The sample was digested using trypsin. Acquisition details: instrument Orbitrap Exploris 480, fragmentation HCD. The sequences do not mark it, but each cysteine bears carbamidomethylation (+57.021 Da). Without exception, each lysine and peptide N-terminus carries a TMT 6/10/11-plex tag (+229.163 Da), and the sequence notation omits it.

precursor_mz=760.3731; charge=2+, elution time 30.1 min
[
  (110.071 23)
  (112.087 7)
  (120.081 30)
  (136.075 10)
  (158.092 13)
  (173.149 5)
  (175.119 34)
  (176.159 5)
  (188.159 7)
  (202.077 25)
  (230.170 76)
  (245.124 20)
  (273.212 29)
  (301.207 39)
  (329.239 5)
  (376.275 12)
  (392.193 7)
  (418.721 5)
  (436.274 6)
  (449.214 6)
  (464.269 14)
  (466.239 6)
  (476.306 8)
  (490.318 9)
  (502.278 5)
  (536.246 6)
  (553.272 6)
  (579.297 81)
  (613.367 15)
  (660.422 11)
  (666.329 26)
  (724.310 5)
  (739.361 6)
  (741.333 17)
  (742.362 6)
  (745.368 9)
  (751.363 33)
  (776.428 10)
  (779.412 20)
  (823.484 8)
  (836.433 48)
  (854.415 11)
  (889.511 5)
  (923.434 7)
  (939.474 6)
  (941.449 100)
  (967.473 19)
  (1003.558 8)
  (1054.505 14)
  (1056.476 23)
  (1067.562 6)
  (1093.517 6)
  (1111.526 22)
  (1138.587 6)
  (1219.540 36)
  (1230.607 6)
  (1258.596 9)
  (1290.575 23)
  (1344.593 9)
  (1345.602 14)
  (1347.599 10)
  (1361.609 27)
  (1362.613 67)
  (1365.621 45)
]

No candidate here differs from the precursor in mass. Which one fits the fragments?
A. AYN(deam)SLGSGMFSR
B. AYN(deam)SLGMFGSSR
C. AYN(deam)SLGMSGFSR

(C)
Looking at matched b and y ions, we get 14 for A, 15 for B and 18 for C.

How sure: 0.99
Annotation: y1 175.119 | y4 466.239 | y5 553.272 | y7 741.333 | y8 854.415 | y9 941.449 | y10 1056.476 | y11 1219.540 | b1 301.207 | b2 464.269 | b3 579.297 | b4 666.329 | b5 779.412 | b6 836.433 | b7 967.473 | b8 1054.505 | b9 1111.526 | b10 1258.596 | y1-NH3 158.092 | y2-NH3 245.124 | y3-NH3 392.193 | y4-NH3 449.214 | y5-NH3 536.246 | y7-NH3 724.310 | y9-H2O 923.434 | b9-H2O 1093.517 | a1 273.212 | a2 436.274 | a7 939.474 | a10 1230.607 | precursor-H2O 2+ 751.363 | R-NH3 immonium 112.087 | F immonium 120.081 | Y immonium 136.075 | cleaved tag 230.170